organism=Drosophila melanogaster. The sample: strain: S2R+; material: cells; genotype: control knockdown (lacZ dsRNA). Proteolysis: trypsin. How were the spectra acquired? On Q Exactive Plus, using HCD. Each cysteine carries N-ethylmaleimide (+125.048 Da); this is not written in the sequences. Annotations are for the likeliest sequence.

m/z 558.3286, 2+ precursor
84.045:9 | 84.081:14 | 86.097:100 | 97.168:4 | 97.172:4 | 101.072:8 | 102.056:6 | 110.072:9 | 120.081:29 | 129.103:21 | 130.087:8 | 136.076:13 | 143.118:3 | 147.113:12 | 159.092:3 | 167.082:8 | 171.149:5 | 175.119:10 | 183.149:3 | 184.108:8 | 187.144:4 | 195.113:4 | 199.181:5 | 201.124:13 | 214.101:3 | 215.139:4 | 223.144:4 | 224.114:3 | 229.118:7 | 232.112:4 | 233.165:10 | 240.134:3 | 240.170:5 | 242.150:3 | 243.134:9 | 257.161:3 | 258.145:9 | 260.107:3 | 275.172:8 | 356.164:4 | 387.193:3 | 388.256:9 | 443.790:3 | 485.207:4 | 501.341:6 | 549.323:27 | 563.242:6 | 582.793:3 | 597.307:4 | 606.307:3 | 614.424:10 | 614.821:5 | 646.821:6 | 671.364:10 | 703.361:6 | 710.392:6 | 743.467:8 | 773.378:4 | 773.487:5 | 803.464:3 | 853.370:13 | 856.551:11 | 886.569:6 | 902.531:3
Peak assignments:
ion	m/z
Imm-E-18	84.045
Imm-K-17	84.081
Imm-L/I	86.097
a1	101.072
Imm-E	102.056
y1-18	129.103
y1-17	130.087
y1	147.113
LE-28 internal	215.139
a2	232.112
IQ internal	242.150
LE internal	243.134
y2-18	257.161
y2-17	258.145
b2	260.107
y2	275.172
b3-17	356.164
y3	388.256
b4-17	485.207
y4	501.341
precursor-18^2+	549.323
b5-18	597.307
y5	614.424
b6-18	710.392
y6	743.467
y7	856.551
Suggested sequence: QMLELLIQK
P(correct): 99%
Mods: none
Calculated monoisotopic mass: 1114.6420 Da
Precursor error: +0.6 ppm
Backbone bonds with an ion: 7 of 8
From protein: Protein purity of essence (poe, Q9VLT5)
Protein's organism: Drosophila melanogaster
Order taken from the database: Q1-M2